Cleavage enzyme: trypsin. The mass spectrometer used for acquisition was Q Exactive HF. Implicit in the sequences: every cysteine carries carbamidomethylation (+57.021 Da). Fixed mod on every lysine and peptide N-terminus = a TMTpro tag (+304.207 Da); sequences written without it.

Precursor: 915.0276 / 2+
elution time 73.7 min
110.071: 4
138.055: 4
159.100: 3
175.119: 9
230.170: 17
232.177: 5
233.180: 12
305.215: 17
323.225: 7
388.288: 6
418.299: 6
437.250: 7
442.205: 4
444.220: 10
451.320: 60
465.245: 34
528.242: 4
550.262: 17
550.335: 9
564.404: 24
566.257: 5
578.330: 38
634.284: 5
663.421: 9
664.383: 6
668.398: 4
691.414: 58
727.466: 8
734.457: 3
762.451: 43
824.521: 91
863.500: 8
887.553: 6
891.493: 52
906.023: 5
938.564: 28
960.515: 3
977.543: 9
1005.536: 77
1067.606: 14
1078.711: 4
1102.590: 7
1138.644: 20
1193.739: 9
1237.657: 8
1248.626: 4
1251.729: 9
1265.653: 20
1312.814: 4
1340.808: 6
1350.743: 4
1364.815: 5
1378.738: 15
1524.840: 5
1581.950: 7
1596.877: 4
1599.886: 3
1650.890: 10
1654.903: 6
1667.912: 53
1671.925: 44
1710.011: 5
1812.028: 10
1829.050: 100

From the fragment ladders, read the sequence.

The neutral mass is 1828.041 Da for the 2+ precursor at m/z 915.0276.

y ions, from the C-terminus, starting at water plus a proton (19.018):
y1 451.320: +432.302 = K(+304.21)
y2 564.404: +113.084 = L/I
y3 727.466: +163.062 = Y
y4 824.521: +97.055 = P
y5 938.564: +114.043 = N
y6 1067.606: +129.042 = E
y7 1138.644: +71.038 = A
y8 1251.729: +113.085 = L/I
y9 1364.815: +113.086 = L/I
Going from the last y ion to the whole peptide (MH+): 464.23 = C(+57.02) with the terminal +304.21

b series read N-terminus first; origin at a proton (1.007):
b1 465.245: +464.238 = C(+57.02) with the terminal +304.21
b2 578.330: +113.085 = L/I
b3 691.414: +113.084 = L/I
b4 762.451: +71.037 = A
b5 891.493: +129.042 = E
b6 1005.536: +114.043 = N
b7 1102.590: +97.054 = P
b8 1265.653: +163.063 = Y
b9 1378.738: +113.085 = L/I
Between the last b ion and the whole peptide (MH+ - H2O): 432.30 = K(+304.21)

The peptide CLLAENPYIK is the match, with a theoretical mass of 1828.041 Da. The masses do not tell L from I, so that choice is not read from the ladders.

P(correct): 0.99
Peak assignments: tag ion 305.22; a1 437.25; y1 451.32; b1 465.25; a2 550.34; y2 564.40; b2 578.33; a3 663.42; b3 691.41; y3 727.47; a4 734.46; b4 762.45; y4 824.52; a5 863.50; b5 891.49; prec-H2O(2+) 906.02; y5 938.56; a6 977.54; b6 1005.54; y6 1067.61; b7 1102.59; y7 1138.64; a8 1237.66; b8-NH3 1248.63; y8 1251.73; b8 1265.65; a9 1350.74; y9 1364.82; b9 1378.74; prec 1829.05